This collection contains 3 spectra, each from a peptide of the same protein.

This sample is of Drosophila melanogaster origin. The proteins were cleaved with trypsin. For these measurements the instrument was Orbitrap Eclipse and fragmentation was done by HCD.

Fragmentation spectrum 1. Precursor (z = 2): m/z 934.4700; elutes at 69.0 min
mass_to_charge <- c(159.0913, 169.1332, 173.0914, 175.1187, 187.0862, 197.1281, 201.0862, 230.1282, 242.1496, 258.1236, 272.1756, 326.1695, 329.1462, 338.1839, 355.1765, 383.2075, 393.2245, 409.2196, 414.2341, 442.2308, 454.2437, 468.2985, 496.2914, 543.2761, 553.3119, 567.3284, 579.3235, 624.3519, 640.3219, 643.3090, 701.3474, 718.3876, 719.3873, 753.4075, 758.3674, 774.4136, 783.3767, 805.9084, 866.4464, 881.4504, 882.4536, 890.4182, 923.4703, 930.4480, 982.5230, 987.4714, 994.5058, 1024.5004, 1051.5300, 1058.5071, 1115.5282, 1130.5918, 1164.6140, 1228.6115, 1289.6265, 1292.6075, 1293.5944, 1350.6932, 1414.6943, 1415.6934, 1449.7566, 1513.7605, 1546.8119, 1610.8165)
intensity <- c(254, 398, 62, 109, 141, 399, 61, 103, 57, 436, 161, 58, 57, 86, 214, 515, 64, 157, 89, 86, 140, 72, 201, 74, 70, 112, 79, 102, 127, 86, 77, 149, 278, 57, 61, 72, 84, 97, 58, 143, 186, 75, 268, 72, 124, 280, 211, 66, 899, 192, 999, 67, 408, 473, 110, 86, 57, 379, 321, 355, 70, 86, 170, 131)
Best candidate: AWPVWLGAGFGM[Oxidation]GIAYR
Confidence: very strong
Ions assigned: Imm-W = 159.0913, int(PV-CO) = 169.1332, y_1 = 175.1187, int(PV) = 197.1281, a_2 = 230.1282, int(LGA) = 242.1496, b_2 = 258.1236, y_2 = 338.1839, b_3 = 355.1765, int(WPV) = 383.2075, y_3 = 409.2196, b_4 = 454.2437, int(PVWL) = 496.2914, int(PVWLG) = 553.3119, y_5 = 579.3235, int(PVWLGA) = 624.3519, b_5 = 640.3219, y_7-CH4SO = 719.3873, b_6 = 753.4075, y_7 = 783.3767, y_15(2+) = 805.9084, y_8-CH4SO = 866.4464, y_9-CH4SO = 923.4703, y_8 = 930.4480, y_9 = 987.4714, y_10-CH4SO = 994.5058, y_11-CH4SO = 1051.5300, y_10 = 1058.5071, y_11 = 1115.5282, y_12-CH4SO = 1164.6140, y_12 = 1228.6115, y_13-CH4SO = 1350.6932, y_13 = 1414.6943, y_13 M+1 = 1415.6934, y_14-CH4SO = 1449.7566, y_14 = 1513.7605, y_15-CH4SO = 1546.8119, y_15 = 1610.8165

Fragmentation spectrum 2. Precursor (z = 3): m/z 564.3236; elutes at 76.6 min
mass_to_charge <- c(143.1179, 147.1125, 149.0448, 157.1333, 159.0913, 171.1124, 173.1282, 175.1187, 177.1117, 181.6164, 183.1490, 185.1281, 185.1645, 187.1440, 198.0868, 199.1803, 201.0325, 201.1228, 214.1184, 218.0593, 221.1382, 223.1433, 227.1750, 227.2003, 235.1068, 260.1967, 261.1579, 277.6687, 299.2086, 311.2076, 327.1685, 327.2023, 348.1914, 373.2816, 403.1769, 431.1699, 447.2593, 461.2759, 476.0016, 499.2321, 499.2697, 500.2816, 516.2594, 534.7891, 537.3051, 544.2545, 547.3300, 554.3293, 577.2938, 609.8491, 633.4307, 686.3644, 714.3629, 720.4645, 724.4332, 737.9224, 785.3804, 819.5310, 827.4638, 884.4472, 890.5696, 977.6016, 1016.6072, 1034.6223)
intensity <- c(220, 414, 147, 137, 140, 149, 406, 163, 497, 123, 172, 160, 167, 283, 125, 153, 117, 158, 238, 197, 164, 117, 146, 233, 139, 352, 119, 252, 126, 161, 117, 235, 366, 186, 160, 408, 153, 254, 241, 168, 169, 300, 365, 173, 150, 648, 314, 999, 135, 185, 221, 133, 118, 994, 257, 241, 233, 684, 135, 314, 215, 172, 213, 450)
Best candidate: GC[Carbamidomethyl]GGVIIGSAVSFLILK
Confidence: very strong
Ions assigned: y_1 = 147.1125, y_3(2+) = 187.1440, int(GGV) = 214.1184, b_2 = 218.0593, y_2 = 260.1967, int(GGVI) = 327.2023, int(SFL) = 348.1914, y_3 = 373.2816, a_5 = 403.1769, b_5 = 431.1699, int(VSFL) = 447.2593, int(SFLI) = 461.2759, a_6 = 516.2594, b_6 = 544.2545, y_5 = 633.4307, a_8 = 686.3644, b_8 = 714.3629, y_6 = 720.4645, y_7 = 819.5310, y_8 = 890.5696, y_9 = 977.6016, y_10-H2O = 1016.6072, y_10 = 1034.6223

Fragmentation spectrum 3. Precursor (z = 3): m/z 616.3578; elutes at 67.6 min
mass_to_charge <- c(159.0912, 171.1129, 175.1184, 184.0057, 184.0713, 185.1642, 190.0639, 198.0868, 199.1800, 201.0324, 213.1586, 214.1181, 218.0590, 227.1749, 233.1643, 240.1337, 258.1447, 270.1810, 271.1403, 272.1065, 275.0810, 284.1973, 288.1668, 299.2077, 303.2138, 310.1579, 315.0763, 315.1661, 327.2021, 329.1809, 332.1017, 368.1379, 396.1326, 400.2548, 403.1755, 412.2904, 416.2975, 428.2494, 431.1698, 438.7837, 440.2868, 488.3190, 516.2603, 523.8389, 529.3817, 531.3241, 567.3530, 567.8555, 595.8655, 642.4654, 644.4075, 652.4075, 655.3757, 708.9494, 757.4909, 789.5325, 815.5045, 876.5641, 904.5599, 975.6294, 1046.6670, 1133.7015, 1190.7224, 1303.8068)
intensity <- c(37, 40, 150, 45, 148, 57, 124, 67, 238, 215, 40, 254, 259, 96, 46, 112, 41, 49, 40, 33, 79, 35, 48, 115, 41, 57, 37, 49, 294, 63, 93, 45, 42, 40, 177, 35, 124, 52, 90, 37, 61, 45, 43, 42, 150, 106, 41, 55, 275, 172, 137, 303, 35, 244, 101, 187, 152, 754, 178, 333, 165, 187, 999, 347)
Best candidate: GC[Carbamidomethyl]GGVIIGSAVSFLILKR
Confidence: very strong
Ions assigned: int(IG) = 171.1129, y_1 = 175.1184, int(VI-CO) = 185.1642, a_2 = 190.0639, int(II-CO) = 199.1800, int(VI) = 213.1586, int(GGV) = 214.1181, b_2 = 218.0590, int(II) = 227.1749, int(IGS-H2O) = 240.1337, int(IGS) = 258.1447, int(GVI) = 270.1810, b_3 = 275.0810, int(IIG) = 284.1973, y_2 = 303.2138, int(GSAV) = 315.1661, int(GGVI) = 327.2021, int(IGSA) = 329.1809, b_4 = 332.1017, a_5 = 403.1755, y_3 = 416.2975, b_5 = 431.1698, y_7(2+) = 438.7837, y_8(2+) = 488.3190, y_9(2+) = 523.8389, y_4 = 529.3817, y_10(2+) = 567.3530, y_10(2+) M+1 = 567.8555, y_11(2+) = 595.8655, y_5 = 642.4654, y_12(2+) = 652.4075, y_13(2+) = 708.9494, y_6 = 789.5325, y_16(2+) = 815.5045, y_7 = 876.5641, y_8 = 975.6294, y_9 = 1046.6670, y_10 = 1133.7015, y_11 = 1190.7224, y_12 = 1303.8068

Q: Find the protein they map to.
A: MICOS complex subunit MIC10 (Mic10b, Q8SY69).

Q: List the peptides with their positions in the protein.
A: GCGGVIIGSAVSFLILK (27-43), GCGGVIIGSAVSFLILKR (27-44), AWPVWLGAGFGMGIAYR (46-62).

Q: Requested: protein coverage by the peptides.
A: Out of 72 residues, 35; that is 49%.